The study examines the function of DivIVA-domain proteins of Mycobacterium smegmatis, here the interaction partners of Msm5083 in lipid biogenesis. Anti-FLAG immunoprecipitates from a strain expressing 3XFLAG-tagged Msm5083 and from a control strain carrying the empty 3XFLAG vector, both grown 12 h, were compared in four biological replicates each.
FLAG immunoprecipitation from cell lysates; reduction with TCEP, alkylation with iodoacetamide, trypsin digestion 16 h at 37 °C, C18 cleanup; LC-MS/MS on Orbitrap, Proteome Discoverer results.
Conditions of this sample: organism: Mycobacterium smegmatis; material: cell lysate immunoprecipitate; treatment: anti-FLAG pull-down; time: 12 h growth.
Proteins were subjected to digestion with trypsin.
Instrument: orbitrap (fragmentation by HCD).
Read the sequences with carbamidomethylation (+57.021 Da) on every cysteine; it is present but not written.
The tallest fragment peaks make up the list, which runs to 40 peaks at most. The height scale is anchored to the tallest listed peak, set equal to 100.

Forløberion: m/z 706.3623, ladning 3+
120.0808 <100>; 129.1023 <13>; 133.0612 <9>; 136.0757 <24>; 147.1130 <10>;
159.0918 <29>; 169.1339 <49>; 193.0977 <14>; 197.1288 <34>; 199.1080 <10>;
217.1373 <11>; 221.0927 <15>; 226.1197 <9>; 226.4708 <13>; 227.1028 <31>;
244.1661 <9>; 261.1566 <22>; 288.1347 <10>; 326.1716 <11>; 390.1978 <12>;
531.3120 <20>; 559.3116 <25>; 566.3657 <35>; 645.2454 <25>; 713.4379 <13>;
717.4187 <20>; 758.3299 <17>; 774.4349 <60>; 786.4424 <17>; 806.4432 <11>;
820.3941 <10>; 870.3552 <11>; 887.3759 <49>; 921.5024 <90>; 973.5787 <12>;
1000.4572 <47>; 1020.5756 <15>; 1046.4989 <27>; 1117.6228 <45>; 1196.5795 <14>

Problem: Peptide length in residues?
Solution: The peptide is 20 residues long.

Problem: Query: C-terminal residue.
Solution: Lysine (K)

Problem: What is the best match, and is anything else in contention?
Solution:
- DKDGNDIELPVFGSVAEAIK | 0.99

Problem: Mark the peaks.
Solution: imm. F = 120.0808, y9 = 921.5024, y8 = 774.4349, PV-CO internal = 169.1339, b8 = 887.3759, b9 = 1000.4572, y11 = 1117.6228, PV internal = 197.1288, b2-NH3 = 227.1028, y11^2 = 559.3116, b6 = 645.2454, y5 = 531.3120, y7 = 717.4187, b7 = 758.3299, y10 = 1020.5756, b11 = 1196.5795, y1-H2O = 129.1023, b8-NH3 = 870.3552, b16-H2O^2 = 820.3941, y1 = 147.1130, b2-H2O = 226.1197

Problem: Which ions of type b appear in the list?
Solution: b6, b7, b8, b9 and b11.

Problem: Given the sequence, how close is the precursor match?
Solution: The deviation from the calculated m/z of 706.3635 is -1.8 ppm.

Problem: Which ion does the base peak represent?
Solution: m/z 120.0808, ion imm. F, the immonium ion of phenylalanine.

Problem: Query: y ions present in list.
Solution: y1, y5, y7, y8, y9, y10 and y11.